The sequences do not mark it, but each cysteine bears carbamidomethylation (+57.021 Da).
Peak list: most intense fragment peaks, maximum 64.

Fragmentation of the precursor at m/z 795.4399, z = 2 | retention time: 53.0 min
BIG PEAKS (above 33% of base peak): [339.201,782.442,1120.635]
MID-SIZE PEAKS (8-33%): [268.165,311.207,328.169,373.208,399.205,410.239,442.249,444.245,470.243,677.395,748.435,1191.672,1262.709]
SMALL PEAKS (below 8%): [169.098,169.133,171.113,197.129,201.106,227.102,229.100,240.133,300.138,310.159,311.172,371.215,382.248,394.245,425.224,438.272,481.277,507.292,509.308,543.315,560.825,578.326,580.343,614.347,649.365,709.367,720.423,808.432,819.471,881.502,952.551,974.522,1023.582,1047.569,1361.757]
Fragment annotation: {"169.098": "internal AP", "169.133": "internal PV-CO", "171.113": "internal VA", "197.129": "internal PV", "201.106": "a2+", "227.102": "internal PE", "229.100": "b2+", "240.133": "internal AAP", "268.165": "internal PVA", "310.159": "b3-H2O+", "311.172": "internal AAPA", "328.169": "b3+", "339.201": "internal PVAA", "373.208": "y3+", "399.205": "b4+", "410.239": "internal PAAVA", "442.249": "a5+", "444.245": "y4+", "470.243": "b5+", "507.292": "internal PVAAPA", "543.315": "y5+", "560.825": "y12++", "614.347": "y6+", "709.367": "b8+", "782.442": "y8+", "808.432": "b9+", "881.502": "y9+", "952.551": "y10+", "1023.582": "y11+", "1047.569": "b12+", "1120.635": "y12+", "1191.672": "y13+", "1262.709": "y14+"}
Candidate: MPVAAPAAVPAAVAPEK
Match confidence: 99%
PTMs: none
Calculated mass: 1588.8647 Da
Precursor error: +0.3 ppm
Intensity explained: 83%
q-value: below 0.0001
From protein: PH domain-containing protein (SMACR_06313, A0A8S9A2Y7)
Protein's organism: Sordaria macrospora
Precursor neutral mass: 1588.865 Da

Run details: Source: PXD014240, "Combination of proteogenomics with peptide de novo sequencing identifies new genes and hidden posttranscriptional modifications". Sample organism: Sordaria macrospora. The digesting enzyme was trypsin.